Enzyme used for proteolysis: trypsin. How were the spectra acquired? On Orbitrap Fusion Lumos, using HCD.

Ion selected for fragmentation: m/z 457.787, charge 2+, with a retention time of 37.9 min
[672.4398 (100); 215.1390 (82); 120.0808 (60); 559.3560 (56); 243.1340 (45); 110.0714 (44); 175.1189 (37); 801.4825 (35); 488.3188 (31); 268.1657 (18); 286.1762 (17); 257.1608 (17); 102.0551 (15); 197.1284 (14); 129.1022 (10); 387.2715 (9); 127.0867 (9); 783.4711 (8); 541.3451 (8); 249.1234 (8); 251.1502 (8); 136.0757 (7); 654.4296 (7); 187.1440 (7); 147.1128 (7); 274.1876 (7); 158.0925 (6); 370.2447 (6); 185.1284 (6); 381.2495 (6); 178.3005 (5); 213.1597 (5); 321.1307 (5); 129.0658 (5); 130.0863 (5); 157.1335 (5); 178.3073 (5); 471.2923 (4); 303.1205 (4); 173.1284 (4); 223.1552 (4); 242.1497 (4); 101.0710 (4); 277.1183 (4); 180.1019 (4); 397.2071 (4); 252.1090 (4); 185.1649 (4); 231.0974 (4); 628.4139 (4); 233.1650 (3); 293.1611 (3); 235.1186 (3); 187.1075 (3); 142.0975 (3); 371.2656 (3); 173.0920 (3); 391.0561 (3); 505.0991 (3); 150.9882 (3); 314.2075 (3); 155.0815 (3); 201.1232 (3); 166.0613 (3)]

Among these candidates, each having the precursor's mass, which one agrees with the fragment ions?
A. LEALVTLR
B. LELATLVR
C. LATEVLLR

Candidate B, LELATLVR.

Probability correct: 0.99
Peak assignments: {"y6": 672.4398, "a2": 215.1390, "y5": 559.3560, "b2": 243.1340, "y1": 175.1189, "y7": 801.4825, "y4": 488.3188, "int. LAT-H2O": 268.1657, "int. LAT": 286.1762, "y2-NH3": 257.1608, "imm(E)": 102.0551, "y3": 387.2715, "y7-H2O": 783.4711, "y5-H2O": 541.3451, "y6-H2O": 654.4296, "y2": 274.1876, "y1-NH3": 158.0925, "y3-NH3": 370.2447, "int. LA": 185.1284, "int. LV": 213.1597, "int. LA-CO": 157.1335, "y4-NH3": 471.2923, "int. LV-CO": 185.1649, "int. AT": 173.0920, "int. TLV": 314.2075, "int. AT-H2O": 155.0815}